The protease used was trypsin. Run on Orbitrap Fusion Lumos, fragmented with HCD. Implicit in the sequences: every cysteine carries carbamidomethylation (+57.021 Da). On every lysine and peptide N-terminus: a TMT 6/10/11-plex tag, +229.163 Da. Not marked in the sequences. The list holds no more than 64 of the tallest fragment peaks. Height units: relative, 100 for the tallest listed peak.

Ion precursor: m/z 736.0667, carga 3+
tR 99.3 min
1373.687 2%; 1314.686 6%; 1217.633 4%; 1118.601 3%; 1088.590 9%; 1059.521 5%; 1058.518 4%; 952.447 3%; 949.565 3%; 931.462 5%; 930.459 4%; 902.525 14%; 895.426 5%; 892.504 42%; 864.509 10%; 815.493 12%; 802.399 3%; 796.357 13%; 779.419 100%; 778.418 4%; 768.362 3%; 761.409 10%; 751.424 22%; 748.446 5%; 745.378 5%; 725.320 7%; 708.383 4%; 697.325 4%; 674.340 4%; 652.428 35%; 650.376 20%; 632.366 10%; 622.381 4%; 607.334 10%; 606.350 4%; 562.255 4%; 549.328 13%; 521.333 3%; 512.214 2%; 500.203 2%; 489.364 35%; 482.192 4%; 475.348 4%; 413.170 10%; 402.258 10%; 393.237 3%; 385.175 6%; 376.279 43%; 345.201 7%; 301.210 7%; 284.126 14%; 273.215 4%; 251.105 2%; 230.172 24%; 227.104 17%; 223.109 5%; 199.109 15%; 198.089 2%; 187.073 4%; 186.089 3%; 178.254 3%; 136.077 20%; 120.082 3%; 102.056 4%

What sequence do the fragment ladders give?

The precursor has m/z 736.0667 and charge 3+, which gives a neutral mass of 2205.178 Da.

Series: y; read from: C-terminus; start: water plus a proton (19.018):
y1 376.279: +357.261 = K(+229.16)
y2 489.364: +113.085 = L/I
y3 652.428: +163.064 = Y
y4 815.493: +163.065 = Y
y5 902.525: +87.032 = S
y 1088.590: +186.065 = a gap consistent with W, or A + D, or E + G
y 1217.633: +129.043 = E
y 1314.686: +97.053 = P
Subtract the last y ion from the whole peptide (MH+): 891.50 = a gap, left open

From the N-terminus, the b series, with one proton (1.007) as its origin:
b1 301.210: +300.203 = A with the terminal +229.16
b2 402.258: +101.048 = T
b3 549.328: +147.070 = F
b4 650.376: +101.048 = T
b5 779.419: +129.043 = E
b6 892.504: +113.085 = L/I
b8 1118.601: +226.097 = a gap consistent with E + P

Together the steps give ATFTELPE[gap 186.065]SYYLK, with each open stretch written as its mass. Read L as L or I.

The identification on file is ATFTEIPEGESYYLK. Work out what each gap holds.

Gap 186.065 -> GE (186.064)
The whole peptide comes to 2205.161 Da, against 2205.178 measured.

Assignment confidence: high
Ions assigned: y1 at 376.28, y2 at 489.36, y3 at 652.43, y4 at 815.49, y5 at 902.53, y7 at 1088.59, y8 at 1217.63, y9 at 1314.69, b1 at 301.21, b2 at 402.26, b3 at 549.33, b4 at 650.38, b5 at 779.42, b6 at 892.50, b8 at 1118.60, b4-H2O at 632.37, b5-H2O at 761.41, b11-H2O at 1373.69, a1 at 273.22, a3 at 521.33, a4 at 622.38, a5 at 751.42, a6 at 864.51, int. EG at 187.07, int. PE-CO at 199.11, int. SY-CO at 223.11, int. PE at 227.10, int. SY at 251.11, int. PEG at 284.13, int. PEGE at 413.17, int. PEGES at 500.20, imm E at 102.06, imm F at 120.08, imm Y at 136.08, whole tag at 230.17